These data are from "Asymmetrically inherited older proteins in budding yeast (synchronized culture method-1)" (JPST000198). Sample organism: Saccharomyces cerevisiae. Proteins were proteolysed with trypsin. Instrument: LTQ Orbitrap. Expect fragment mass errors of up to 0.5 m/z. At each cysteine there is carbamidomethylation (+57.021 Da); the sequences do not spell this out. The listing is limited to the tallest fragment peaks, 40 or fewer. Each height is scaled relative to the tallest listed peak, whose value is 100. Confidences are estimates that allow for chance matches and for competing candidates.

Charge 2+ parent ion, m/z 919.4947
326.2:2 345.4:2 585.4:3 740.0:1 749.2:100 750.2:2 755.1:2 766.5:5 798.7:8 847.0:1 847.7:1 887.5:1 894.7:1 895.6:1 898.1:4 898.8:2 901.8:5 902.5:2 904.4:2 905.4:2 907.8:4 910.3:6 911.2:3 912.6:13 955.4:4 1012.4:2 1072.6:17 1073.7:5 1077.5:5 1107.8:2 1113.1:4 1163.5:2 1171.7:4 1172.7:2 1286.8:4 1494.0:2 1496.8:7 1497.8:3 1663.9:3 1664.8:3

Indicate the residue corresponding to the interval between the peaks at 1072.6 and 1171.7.
The spacing comes out at 99.1. That corresponds to valine (V), residue mass 99.1.

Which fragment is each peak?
{"y9": 912.6, "y10": 1072.6, "y11": 1171.7, "y12": 1286.8, "y14": 1496.8, "y14++": 749.2, "y15++": 798.7, "b7": 766.5, "b16": 1663.9, "y9-NH3": 895.6, "y10 iso1": 1073.7, "y11 iso1": 1172.7, "y14 iso1": 1497.8, "b16 iso1": 1664.8}

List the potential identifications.
ELVPLDVCPSGNIVGIR
Assignment confidence: 99%